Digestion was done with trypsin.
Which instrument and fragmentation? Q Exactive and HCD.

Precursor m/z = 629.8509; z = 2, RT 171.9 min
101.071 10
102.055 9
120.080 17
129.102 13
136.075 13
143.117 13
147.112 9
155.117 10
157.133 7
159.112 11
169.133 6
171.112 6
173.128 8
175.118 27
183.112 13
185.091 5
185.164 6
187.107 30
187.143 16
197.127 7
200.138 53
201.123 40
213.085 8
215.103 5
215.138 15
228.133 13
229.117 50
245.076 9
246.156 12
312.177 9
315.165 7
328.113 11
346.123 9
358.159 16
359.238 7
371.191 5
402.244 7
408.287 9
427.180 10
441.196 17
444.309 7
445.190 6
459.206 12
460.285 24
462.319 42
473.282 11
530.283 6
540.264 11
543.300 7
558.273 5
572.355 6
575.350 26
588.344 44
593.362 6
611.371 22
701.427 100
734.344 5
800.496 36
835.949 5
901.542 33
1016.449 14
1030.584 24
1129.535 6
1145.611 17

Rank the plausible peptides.
LDETVLQTLAR, 0.99

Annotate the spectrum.
101.071 [Q immonium], 102.055 [E immonium], 175.118 [y1], 187.143 [int TL-CO], 197.127 [int TL-H2O], 201.123 [a2], 215.138 [int TL], 229.117 [b2], 245.076 [int DE], 246.156 [y2], 328.113 [int DET-H2O], 346.123 [int DET], 358.159 [b3], 359.238 [y3], 441.196 [b4-H2O], 445.190 [int DETV], 459.206 [b4], 460.285 [y4], 530.283 [a5], 540.264 [b5-H2O], 558.273 [b5], 588.344 [y5], 701.427 [y6], 800.496 [y7], 901.542 [y8], 1030.584 [y9], 1145.611 [y10]

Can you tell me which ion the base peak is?
m/z 701.427: y6, the last 6 residues (LQTLAR), charge 1+.

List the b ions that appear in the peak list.
b2, b3, b4 and b5.

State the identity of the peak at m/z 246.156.
Peak m/z 246.156 -> y2: the last 2 residues (AR), charge 1+.

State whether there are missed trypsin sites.
None present.